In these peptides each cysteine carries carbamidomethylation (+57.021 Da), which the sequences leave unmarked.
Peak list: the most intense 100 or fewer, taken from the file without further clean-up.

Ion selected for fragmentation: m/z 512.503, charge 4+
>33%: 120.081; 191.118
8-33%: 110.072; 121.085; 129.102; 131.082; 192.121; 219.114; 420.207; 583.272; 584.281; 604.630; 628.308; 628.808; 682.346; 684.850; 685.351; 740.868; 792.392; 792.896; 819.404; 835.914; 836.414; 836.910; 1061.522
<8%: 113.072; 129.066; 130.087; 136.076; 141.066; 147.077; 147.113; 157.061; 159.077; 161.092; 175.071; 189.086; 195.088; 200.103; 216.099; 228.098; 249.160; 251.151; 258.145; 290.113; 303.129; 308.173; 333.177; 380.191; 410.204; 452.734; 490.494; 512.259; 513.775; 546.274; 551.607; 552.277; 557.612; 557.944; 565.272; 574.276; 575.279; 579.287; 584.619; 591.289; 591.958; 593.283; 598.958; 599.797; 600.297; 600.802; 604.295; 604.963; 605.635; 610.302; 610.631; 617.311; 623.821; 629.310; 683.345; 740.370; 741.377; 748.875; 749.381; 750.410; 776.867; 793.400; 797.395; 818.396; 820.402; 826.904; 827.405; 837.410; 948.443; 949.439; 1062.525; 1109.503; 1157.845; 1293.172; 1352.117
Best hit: AFGTSSQLGHLEHVYSGEK
Confidence in the match: very high
Formula: C90H135N25O30
Intensity explained: 82%
Bond coverage: 15 of 18
Protein match: Zinc finger protein 19 (ZNF19, P17023)
Taxon: Homo sapiens
Order not fixed by the main ion series: A1-F2, G3-T4
Fragment assignments: {"110.072": "imm. H", "120.081": "imm. F", "121.085": "imm. F isotope", "129.102": "y(1)-H2O", "130.087": "y(1)-NH3", "131.082": "int GT-CO", "136.076": "imm. Y", "141.066": "int GT-H2O", "147.077": "int SS-CO", "147.113": "y(1)", "157.061": "int SS-H2O", "159.077": "int GT", "161.092": "int TS-CO", "175.071": "int SS", "189.086": "int TS", "191.118": "a(2)", "192.121": "a(2) isotope", "195.088": "int GH", "216.099": "int SQ", "219.114": "b(2)", "251.151": "int HL", "258.145": "y(2)-H2O", "303.129": "int SSQ", "308.173": "int LGH", "333.177": "y(3)", "380.191": "int HLE", "410.204": "y(7)(2+)", "420.207": "y(4)", "557.612": "y(15)(3+)", "565.272": "y(5)-H2O", "583.272": "y(5)", "584.281": "y(5) isotope", "591.289": "b(17)(3+)", "599.797": "y(10)(2+)", "600.297": "y(10)(2+) isotope", "600.802": "y(10)(2+) 2nd isotope", "610.302": "y(17)(3+)", "610.631": "y(17)(3+) isotope", "628.308": "y(11)(2+)", "628.808": "y(11)(2+) isotope", "629.310": "y(11)(2+) 2nd isotope", "682.346": "y(6)", "683.345": "y(6) isotope", "684.850": "y(12)(2+)", "685.351": "y(12)(2+) isotope", "740.370": "y(13)-NH3(2+)", "740.868": "y(13)-NH3(2+) isotope", "741.377": "y(13)-NH3(2+) 2nd isotope", "748.875": "y(13)(2+)", "749.381": "y(13)(2+) isotope", "792.392": "b(8)", "793.400": "b(8) isotope", "819.404": "y(7)", "820.402": "y(7) isotope", "826.904": "y(15)-H2O(2+)", "827.405": "y(15)-NH3(2+)", "835.914": "y(15)(2+)", "836.414": "y(15)(2+) isotope", "836.910": "y(15)(2+) 2nd isotope", "837.410": "y(15)(2+) 3rd isotope", "948.443": "y(8)", "949.439": "y(8) isotope", "1061.522": "y(9)", "1062.525": "y(9) isotope"}

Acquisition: Taxon: Homo sapiens. The protein sample was treated with trypsin for digestion. Which fragmentation method? HCD.